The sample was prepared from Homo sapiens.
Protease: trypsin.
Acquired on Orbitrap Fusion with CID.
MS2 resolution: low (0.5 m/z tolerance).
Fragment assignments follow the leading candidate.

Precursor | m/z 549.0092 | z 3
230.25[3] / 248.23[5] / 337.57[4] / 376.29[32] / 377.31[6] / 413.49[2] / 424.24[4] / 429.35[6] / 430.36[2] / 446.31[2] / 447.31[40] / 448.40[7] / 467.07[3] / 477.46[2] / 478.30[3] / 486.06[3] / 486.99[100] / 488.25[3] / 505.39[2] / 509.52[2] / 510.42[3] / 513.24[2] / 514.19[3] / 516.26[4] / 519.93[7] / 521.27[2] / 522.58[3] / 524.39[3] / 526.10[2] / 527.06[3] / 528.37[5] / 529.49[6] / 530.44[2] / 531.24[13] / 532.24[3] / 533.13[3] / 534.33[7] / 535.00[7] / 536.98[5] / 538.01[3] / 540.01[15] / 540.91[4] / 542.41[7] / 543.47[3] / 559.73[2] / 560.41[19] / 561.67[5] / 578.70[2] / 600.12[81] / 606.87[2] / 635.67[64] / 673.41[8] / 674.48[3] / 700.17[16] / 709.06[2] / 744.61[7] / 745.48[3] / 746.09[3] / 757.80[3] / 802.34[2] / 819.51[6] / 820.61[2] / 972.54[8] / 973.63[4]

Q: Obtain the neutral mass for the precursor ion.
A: Subtract 1.00728 from the m/z and multiply the result by 3: 1644.006 Da.

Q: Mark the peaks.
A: [(376.29, "y1"), (447.31, "y2"), (560.41, "y3"), (673.41, "y4"), (802.34, "b5"), (972.54, "b6"), (486.99, "b6++"), (600.12, "b8++"), (635.67, "b9++"), (429.35, "y2-H2O"), (542.41, "y3-H2O"), (377.31, "y1 isotope"), (448.40, "y2 isotope"), (674.48, "y4 isotope"), (973.63, "b6 isotope")]

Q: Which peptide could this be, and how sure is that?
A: [TMT6plex]-C[Carbamidomethyl]IADLK[Acetyl]LLAK[TMT6plex]
Reliability: high
Other contenders: n/a

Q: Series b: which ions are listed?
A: b5, b6, b8 and b9.